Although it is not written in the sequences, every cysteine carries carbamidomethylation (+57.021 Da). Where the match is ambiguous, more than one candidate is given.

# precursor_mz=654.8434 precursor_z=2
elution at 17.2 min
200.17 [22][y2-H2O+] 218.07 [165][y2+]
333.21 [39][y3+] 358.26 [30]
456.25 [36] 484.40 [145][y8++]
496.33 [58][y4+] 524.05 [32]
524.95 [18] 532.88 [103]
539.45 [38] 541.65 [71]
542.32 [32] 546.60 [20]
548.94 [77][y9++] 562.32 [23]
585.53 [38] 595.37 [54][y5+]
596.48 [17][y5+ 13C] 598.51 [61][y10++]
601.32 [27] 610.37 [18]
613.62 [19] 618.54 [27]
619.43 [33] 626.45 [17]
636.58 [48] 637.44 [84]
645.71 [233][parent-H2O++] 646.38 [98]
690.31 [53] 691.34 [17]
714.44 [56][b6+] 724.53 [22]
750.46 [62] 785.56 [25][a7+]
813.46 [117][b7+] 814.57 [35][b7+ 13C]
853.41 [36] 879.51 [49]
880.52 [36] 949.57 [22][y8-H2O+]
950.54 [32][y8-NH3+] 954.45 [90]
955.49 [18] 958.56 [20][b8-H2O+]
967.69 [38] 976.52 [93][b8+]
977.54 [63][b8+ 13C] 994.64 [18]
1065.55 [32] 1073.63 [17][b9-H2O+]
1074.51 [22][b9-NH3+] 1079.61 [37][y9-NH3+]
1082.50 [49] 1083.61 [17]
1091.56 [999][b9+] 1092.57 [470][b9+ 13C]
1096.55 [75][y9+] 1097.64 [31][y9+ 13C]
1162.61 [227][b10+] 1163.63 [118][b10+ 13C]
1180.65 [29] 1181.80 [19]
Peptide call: LVESREVYDAK
Confidence: 99%
Modified residues: none
Precursor mass error: +0.1 ppm
Share of listed intensity explained: 70%
Protein match: ADP-ribose pyrophosphatase (nudF, P54570)
Residues: 157-167
Neutral mass: 1307.672 Da
Residues the ladder does not order: S4-E6

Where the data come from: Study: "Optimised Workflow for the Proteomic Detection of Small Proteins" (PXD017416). Sampled organism(s): Bacillus subtilis subsp. subtilis str. 168. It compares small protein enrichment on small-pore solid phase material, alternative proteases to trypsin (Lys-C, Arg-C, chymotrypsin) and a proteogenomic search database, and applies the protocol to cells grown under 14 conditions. Sample details: strain: 168 trp+; material: cells (intracellular proteins); extract: Lys-C digest; method: LTQ Orbitrap Elite, CID. Protease: trypsin. Fragmentation was carried out by CID. Fragments were measured at unit resolution, so match them within 0.5 m/z.